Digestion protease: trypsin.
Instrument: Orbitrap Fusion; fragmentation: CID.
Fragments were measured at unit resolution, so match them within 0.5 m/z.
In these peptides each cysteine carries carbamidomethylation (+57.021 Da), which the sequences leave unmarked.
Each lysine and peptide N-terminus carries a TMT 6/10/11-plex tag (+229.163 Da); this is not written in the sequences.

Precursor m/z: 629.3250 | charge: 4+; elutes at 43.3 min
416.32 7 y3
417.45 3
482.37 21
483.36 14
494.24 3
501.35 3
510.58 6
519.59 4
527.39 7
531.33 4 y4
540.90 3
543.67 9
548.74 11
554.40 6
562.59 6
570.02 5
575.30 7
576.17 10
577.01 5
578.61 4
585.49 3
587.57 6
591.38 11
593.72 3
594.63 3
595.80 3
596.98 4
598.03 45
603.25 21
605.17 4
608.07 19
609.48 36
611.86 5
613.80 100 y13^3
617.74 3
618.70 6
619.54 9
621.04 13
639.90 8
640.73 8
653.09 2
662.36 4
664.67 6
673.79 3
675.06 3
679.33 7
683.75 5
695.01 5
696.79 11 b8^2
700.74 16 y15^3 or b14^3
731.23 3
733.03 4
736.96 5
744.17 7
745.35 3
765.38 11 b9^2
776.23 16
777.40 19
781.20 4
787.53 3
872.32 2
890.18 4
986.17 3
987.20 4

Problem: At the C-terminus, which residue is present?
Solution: Arginine, R.

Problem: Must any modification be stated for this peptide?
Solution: Yes, record oxidation on M3.

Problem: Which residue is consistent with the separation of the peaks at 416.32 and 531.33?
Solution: The peaks are 115.01 apart, matching aspartate (D) with residue mass 115.03.

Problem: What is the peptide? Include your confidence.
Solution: ANM[Oxidation]DKDELHNQNVDLQR
Match probability: 95%

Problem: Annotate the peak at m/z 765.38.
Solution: At m/z 765.38 the ion is b9^2, which denotes the first 9 residues (ANMDKDELH), charge 2+.

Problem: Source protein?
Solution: Dixin (DIXDC1, Q155Q3), residues 395 to 411.

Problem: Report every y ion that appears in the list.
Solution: y3, y4 and y13.